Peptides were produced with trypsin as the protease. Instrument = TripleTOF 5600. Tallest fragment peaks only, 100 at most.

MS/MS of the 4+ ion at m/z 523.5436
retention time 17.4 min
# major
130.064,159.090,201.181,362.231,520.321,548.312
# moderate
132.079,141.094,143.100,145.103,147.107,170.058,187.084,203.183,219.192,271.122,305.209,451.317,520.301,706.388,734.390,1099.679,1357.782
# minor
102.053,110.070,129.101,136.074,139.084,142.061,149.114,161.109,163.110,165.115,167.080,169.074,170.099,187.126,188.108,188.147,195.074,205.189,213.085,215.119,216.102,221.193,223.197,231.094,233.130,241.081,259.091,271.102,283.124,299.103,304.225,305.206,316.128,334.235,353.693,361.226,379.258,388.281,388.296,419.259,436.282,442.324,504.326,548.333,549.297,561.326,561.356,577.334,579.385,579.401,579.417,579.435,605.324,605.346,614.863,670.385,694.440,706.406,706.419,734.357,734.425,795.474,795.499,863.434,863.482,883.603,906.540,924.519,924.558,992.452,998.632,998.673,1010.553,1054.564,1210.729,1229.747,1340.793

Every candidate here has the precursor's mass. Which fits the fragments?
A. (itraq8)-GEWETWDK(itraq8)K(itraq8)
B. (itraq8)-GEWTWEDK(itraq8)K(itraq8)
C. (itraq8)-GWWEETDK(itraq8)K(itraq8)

The answer is (itraq8)-GWWEETDK(itraq8)K(itraq8), option C. Matched b and y ion counts: 4 for A, 4 for B and 10 for C.

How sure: 99%
Peak identities:
159.090: immonium W
362.231: b1+
520.321: a2+
548.312: b2+
451.317: y1+
734.390: b3+
305.209: tag ion
1099.679: y4+
1357.782: y6+
883.603: y2+
863.434: b4+
614.863: y5++
102.053: immonium E
548.333: internal-DK(itraq8)
241.081: internal-EE-H2O
706.406: a3+
998.632: y3+
1210.729: y5-H2O+
316.128: internal-WE
231.094: internal-ET
213.085: internal-ET-H2O
259.091: internal-EE
670.385: y6-H2O++
334.235: a1+
992.452: b5+